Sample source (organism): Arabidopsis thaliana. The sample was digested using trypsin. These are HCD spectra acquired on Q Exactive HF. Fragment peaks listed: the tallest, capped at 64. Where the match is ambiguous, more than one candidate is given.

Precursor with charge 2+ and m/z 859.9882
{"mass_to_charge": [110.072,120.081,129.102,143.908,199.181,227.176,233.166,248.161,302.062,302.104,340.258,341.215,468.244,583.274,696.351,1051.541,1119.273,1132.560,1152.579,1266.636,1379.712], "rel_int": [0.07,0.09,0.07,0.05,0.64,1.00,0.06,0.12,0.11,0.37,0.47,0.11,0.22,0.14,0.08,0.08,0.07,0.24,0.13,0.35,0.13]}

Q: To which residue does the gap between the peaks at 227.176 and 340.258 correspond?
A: The step is 113.082; leucine or isoleucine (L/I) has residue mass 113.084 and matches it.

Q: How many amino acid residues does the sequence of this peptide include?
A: Residues: 15.

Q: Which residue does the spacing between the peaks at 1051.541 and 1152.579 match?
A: It works out to 101.038, which fits threonine (T) (residue mass 101.048).

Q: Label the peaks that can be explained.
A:
227.176  b2
199.181  a2
340.258  b3
1266.636  y11
468.244  y4
583.274  y5
1152.579  y10
1379.712  y12
248.161  y2
341.215  internal LLN
1051.541  y9
696.351  y6
129.102  y1-18

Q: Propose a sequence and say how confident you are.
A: LILLNTQNLIDGYTK - secure, 99%

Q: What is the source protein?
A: L-ascorbate oxidase (AN1_LOCUS22906, A0A654G353), residues 385 to 399 (other genes whose proteins hold it: 7).

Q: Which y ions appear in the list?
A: y2, y4, y5, y6, y9, y10, y11 and y12.